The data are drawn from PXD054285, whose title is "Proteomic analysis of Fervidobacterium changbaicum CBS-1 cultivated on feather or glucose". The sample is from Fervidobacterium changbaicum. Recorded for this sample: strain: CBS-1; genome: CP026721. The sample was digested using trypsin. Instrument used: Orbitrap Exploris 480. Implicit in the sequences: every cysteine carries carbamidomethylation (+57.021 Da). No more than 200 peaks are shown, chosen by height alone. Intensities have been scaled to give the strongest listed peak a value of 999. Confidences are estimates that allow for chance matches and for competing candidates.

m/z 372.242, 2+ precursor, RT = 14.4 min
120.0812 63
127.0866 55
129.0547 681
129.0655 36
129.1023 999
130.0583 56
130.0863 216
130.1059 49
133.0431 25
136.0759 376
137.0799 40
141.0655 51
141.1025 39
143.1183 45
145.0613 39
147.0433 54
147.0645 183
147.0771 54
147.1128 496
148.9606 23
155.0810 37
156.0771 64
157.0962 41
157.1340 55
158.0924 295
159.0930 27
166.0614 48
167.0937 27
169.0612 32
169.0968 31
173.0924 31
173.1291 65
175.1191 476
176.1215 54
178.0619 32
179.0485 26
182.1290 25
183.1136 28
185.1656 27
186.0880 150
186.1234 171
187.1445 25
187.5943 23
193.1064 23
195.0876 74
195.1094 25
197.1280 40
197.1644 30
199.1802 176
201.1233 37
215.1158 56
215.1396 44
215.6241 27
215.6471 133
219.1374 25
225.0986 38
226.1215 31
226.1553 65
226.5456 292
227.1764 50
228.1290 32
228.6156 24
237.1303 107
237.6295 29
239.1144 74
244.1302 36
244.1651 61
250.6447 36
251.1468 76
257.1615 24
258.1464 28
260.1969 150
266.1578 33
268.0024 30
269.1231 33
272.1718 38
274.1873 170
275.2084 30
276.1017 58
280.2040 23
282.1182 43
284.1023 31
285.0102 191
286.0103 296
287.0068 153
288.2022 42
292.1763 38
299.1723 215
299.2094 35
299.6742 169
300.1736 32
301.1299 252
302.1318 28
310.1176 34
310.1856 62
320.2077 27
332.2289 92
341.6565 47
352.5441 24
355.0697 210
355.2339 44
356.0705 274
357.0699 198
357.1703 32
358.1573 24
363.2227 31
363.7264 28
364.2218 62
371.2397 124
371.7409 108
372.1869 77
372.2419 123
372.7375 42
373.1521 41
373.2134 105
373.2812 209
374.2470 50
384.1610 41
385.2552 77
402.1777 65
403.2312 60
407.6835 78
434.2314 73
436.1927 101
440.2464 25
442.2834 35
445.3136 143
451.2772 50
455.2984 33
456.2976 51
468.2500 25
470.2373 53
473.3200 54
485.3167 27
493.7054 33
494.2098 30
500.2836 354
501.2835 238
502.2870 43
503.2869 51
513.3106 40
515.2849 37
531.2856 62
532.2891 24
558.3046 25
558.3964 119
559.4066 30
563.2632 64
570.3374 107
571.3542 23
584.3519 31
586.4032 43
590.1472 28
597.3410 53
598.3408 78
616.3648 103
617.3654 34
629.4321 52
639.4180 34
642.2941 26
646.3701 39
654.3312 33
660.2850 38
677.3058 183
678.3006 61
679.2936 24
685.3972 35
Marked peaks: [(129.1023, "y1-18"), (130.0863, "y1-17"), (130.1059, "y1-18 M+1"), (147.1128, "y1"), (158.0924, "a2"), (169.0612, "b2-17"), (186.0880, "b2"), (275.2084, "y2"), (299.1723, "b3"), (300.1736, "b3 M+1"), (332.2289, "y3"), (372.2419, "precursor^2"), (445.3136, "y4"), (558.3964, "y5"), (629.4321, "y6")]
Likeliest peptide: NALIGKK - 60% / NALLGKK - 35%
Precursor neutral mass: 742.469 Da